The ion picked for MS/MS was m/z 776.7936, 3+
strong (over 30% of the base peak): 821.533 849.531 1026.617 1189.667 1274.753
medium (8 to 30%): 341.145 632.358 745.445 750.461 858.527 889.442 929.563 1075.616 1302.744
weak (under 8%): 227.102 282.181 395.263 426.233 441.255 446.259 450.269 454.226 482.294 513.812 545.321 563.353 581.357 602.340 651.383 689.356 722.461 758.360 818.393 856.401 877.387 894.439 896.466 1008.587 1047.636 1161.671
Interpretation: GLNRPLVVPENLPALLSVLGEK (0.99)
Modified residues: none | Molecular formula: C106H182N28O30 | Monoisotopic mass: 2327.3577 Da | Explained intensity: 90% | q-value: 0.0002 | Order taken from the database: G1-R4, P5-L6, P9-E10, L19-K22
Assignments: int. PE = 227.102, int. LPA = 282.181, int. PEN = 341.145, int. LPAL = 395.263, b4 = 441.255, y4 = 446.259, int. PENL = 454.226, int. PALLS = 482.294, y10^2 = 513.812, y5 = 545.321, y6 = 632.358, b6 = 651.383, a7 = 722.461, y7 = 745.445, b7 = 750.461, a8 = 821.533, b8 = 849.531, y8 = 858.527, y9 = 929.563, y10 = 1026.617, b10 = 1075.616, a11 = 1161.671, b11 = 1189.667, a12 = 1274.753, b12 = 1302.744

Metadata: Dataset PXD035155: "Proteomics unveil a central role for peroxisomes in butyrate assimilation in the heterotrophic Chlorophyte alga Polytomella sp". Species sampled: Polytomella sp. SAG 198.80. Conditions of this sample: strain: SAG 198.80; material: cells; medium: HBP medium with butyrate (1 gC/L); time: exponential growth phase. Peptides were produced with trypsin as the protease. The measurements were made on Q Exactive HF.